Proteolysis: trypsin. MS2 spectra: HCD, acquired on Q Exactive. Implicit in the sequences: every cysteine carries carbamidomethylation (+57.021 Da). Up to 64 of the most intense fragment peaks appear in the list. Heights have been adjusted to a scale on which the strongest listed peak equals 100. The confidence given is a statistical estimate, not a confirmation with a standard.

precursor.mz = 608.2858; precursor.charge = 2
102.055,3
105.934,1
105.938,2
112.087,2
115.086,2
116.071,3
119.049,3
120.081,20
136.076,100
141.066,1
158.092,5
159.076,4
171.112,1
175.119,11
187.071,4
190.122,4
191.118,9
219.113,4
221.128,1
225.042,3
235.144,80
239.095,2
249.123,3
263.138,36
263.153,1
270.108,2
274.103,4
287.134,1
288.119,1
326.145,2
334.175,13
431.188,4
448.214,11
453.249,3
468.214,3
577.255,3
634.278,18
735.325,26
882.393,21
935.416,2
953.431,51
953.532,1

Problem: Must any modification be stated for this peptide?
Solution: No modifications to list.

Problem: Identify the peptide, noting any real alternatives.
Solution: YVAFTGESGER (secure)

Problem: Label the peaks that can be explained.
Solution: 136.076 immonium Y | 235.144 a2 | 953.431 y9 | 263.138 b2 | 735.325 y7 | 882.393 y8 | 120.081 immonium F | 634.278 y6 | 334.175 b3 | 175.119 y1 | 448.214 y4 | 191.118 internal AF-28 | 158.092 y1-17 | 159.076 internal TG | 187.071 internal GE | 274.103 internal GES | 431.188 y4-17 | 219.113 internal AF | 577.255 y5 | 468.214 y9-18^2+ | 102.055 immonium E | 249.123 internal FT | 112.087 immonium R-17 | 270.108 internal TGE-18 | 935.416 y9-18 | 221.128 internal FT-28 | 288.119 internal TGE | 141.066 internal TG-18 | 287.134 y2-17 | 171.112 internal VA

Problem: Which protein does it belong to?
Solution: Endoplasmic reticulum chaperone BIP (Bm13661, A0A0H5S5G0), residues 79 to 89.

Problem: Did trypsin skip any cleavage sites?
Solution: None.